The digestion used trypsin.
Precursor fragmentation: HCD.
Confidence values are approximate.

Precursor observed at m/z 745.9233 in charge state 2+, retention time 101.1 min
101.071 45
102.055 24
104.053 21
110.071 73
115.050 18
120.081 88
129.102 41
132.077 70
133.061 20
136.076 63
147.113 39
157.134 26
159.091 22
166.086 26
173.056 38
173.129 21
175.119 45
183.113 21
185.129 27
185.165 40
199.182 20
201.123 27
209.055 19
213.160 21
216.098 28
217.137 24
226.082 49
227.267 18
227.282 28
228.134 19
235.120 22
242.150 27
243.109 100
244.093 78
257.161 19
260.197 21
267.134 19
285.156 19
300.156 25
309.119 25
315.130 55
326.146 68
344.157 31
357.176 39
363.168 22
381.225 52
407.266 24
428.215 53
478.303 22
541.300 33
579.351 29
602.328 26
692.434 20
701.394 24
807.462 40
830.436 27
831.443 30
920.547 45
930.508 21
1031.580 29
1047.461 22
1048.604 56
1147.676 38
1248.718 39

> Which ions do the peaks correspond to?
101.071: imm(Q)
120.081: imm(F)
129.102: y_1-H2O
147.113: y_1
226.082: b_2-NH3
243.109: b_2
260.197: y_2
326.146: b_3-H2O
344.157: b_3
357.176: internal-QLD
407.266: y_3
478.303: y_4
579.351: y_5
692.434: y_6
807.462: y_7
920.547: y_8
1031.580: y_9-NH3
1048.604: y_9
1147.676: y_10
1248.718: y_11

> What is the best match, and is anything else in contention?
NQTVQLDITAFLK
Probability correct: 0.90
Also possible: none

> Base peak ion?
The m/z 243.109 peak is b_2, meaning the first 2 residues (NQ), charge 1+.

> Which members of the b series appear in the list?
b2 and b3.